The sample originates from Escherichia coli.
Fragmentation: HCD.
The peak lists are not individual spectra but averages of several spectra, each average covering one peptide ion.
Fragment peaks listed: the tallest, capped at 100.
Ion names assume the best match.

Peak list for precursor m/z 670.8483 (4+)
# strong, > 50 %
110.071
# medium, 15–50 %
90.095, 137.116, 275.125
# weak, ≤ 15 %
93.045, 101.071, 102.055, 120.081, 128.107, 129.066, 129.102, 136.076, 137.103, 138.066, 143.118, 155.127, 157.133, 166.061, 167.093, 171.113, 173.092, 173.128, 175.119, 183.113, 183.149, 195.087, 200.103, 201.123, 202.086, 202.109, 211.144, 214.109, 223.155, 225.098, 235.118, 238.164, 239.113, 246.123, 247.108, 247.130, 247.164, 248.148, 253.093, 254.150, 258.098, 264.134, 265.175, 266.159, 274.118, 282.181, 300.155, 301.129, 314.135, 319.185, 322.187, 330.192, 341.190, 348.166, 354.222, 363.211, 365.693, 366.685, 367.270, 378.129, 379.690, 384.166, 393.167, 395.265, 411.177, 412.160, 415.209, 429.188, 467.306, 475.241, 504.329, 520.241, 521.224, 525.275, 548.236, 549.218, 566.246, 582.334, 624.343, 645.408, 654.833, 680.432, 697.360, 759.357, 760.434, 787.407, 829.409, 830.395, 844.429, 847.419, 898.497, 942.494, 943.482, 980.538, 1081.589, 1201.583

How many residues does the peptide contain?
Its length is 22 residues.

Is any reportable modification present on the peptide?
Yes, the peptide carries a heavy SILAC label on K15 and a heavy SILAC label on K22.

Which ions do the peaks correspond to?
155.127 (y1 +K[+8.0142]), 354.222 (y3 +AQ), 467.306 (y4 +I), 582.334 (y5 +D), 697.360 (y6 +D), 844.429 (y7 +F), 980.538 (y8 +K[+8.0142]), 1081.589 (y9 +T), 429.188 (b3 +QYH), 566.246 (b4 +H), 847.419 (b7 +PLA), 137.116 (y1-H2O), 265.175 (y2-H2O), 266.159 (y2-NH3), 274.118 (b2-H2O), 411.177 (b3-H2O), 412.160 (b3-NH3), 548.236 (b4-H2O), 549.218 (b4-NH3), 759.357 (b6-NH3), 379.690 (b6-H2O^2), 829.409 (b7-H2O), 830.395 (b7-NH3), 415.209 (b7-H2O^2), 942.494 (b8-H2O), 943.482 (b8-NH3), 654.833 (b11-NH3^2), 101.071 (a1), 264.134 (a2), 183.149 (PL-CO internal), 200.103 (AQ internal), 211.144 (PL internal), 225.098 (DH-CO internal), 235.118 (HP internal), 238.164 (TK[+8.0142] internal), 239.113 (HT internal), 247.130 (HH-CO internal), 253.093 (DH internal), 275.125 (HH internal), 282.181 (PLA internal), 300.155 (DIA internal), 301.129 (YH internal), 322.187 (AIH internal), 378.129 (FDD internal), 395.265 (PLAI internal), 645.408 (PLAIHL internal), 110.071 (immonium H), 120.081 (immonium F), 136.076 (immonium Y)

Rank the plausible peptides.
1. QYHHPLAIHLDHHTK[+8.0142]FDDIAQK[+8.0142] (prob. 0.99)

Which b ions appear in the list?
b3, b4 and b7.